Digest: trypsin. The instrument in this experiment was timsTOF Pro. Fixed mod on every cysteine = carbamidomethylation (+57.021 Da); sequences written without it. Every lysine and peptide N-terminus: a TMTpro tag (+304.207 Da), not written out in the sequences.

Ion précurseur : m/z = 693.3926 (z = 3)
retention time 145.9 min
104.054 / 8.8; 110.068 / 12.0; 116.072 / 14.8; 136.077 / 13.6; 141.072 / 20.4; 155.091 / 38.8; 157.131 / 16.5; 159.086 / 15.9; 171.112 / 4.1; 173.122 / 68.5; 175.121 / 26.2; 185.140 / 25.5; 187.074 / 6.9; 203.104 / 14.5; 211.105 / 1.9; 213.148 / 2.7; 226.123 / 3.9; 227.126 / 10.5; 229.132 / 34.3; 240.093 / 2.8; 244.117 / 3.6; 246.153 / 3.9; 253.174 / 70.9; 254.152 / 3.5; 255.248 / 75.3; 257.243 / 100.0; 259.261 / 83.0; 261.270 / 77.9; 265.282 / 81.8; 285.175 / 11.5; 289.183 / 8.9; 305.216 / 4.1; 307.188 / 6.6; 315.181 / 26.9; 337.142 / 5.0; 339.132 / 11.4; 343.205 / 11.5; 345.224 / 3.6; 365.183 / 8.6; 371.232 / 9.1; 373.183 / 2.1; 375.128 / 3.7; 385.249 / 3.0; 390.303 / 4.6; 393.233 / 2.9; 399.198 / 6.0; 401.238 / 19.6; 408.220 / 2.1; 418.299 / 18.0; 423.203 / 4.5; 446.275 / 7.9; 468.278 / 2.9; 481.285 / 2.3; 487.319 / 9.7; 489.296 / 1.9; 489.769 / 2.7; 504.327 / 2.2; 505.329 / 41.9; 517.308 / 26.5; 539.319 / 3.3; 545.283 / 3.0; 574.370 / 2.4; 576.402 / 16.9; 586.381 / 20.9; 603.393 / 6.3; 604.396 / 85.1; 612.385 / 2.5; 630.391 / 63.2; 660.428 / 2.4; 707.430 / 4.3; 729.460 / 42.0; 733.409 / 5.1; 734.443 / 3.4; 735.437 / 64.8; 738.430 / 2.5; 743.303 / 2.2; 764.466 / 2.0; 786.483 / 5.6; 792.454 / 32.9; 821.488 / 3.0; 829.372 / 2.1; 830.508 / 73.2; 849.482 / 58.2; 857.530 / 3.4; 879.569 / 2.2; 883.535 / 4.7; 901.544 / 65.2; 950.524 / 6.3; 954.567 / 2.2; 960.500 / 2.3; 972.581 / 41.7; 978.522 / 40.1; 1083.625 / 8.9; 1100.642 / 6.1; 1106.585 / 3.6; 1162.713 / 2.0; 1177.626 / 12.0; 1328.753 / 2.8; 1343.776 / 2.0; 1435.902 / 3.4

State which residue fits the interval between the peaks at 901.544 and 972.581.
They sit 71.037 apart, and that matches alanine (A) (residue mass 71.037).

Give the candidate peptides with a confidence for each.
ISVMGGEQAATVLATVAR
Reliability: 99%

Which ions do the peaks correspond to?
ion	m/z
b3	604.396
y8	830.508
y9	901.544
b4	735.437
y6	630.391
b6	849.482
y7	729.460
b2	505.329
y10	972.581
b7	978.522
y2-NH3	229.132
b5	792.454
y5	517.308
y1	175.121
b3-H2O	586.381
b1	418.299
a3	576.402
b9	1177.626
b2-H2O	487.319
y11-NH3	1083.625
Imm-M	104.054
y4	446.275
y6-NH3++	307.188
a7	950.524
y11	1100.642
y9-H2O	883.535
a1	390.303
int(VA)	171.112
whole tag	305.216
y2	246.153
y3	345.224
b8	1106.585
a6	821.488
y6-H2O	612.385
y10-H2O	954.567
a5	764.466

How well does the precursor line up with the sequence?
The expected m/z is 693.3915, making the error +1.6 ppm.

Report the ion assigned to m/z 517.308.
mz=517.308; ion=y5; description=the last 5 residues (ATVAR), charge 1+